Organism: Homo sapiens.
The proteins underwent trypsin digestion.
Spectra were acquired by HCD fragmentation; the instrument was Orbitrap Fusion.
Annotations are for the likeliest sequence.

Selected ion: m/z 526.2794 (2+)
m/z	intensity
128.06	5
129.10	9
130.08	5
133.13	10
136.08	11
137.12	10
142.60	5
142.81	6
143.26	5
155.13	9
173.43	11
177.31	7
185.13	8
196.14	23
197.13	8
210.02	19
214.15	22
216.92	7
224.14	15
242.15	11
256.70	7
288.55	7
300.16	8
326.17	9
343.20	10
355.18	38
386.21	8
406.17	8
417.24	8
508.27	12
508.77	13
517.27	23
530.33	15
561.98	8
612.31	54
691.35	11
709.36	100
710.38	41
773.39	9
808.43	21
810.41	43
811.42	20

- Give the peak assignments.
  155.13: y1, 386.21: y4, 612.31: y6, 709.36: y7, 355.18: y7^2, 242.15: b2, 343.20: b3, 810.41: b8, 137.12: y1-H2O, 691.35: y7-H2O, 224.14: b2-H2O, 326.17: b3-NH3, 214.15: a2, 517.27: parent-H2O^2

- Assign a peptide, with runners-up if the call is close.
  1. QLTPPEGSSK[+8.0142]: 99%

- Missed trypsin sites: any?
  No.